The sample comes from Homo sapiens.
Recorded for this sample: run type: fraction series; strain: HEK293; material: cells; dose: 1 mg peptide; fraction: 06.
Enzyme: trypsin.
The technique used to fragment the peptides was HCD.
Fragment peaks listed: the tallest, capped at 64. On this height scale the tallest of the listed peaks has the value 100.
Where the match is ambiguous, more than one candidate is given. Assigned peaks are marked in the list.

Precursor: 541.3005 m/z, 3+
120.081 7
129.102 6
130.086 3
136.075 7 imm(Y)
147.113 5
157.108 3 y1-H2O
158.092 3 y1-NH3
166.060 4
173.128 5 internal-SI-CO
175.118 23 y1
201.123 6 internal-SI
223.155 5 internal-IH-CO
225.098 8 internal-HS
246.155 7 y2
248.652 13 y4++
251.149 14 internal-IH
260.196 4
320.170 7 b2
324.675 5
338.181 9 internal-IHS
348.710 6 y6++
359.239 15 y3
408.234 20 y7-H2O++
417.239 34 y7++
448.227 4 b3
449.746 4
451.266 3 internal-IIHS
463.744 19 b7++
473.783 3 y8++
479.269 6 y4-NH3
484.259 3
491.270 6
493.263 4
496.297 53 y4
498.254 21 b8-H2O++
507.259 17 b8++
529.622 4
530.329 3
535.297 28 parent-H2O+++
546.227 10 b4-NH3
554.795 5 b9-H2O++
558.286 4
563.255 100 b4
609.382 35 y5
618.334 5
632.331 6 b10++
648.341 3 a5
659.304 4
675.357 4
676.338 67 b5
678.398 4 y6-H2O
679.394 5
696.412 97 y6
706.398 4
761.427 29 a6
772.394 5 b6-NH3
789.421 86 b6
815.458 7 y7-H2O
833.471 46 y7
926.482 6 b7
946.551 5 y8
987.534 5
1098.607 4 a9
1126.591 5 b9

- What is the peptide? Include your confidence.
  RYQDIIHSIHLAR
Probability: 99%

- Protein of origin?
  Tyrosine-protein kinase BAZ1B (BAZ1B, Q9UIG0), residues 1024 to 1036.

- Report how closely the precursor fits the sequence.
  Theoretical m/z 541.3022; mass error -3.2 ppm.

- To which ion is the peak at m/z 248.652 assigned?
  The m/z 248.652 peak is y4++, meaning the last 4 residues (HLAR), charge 2+.

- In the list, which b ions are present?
  b2, b3, b4, b5, b6, b7, b8, b9 and b10.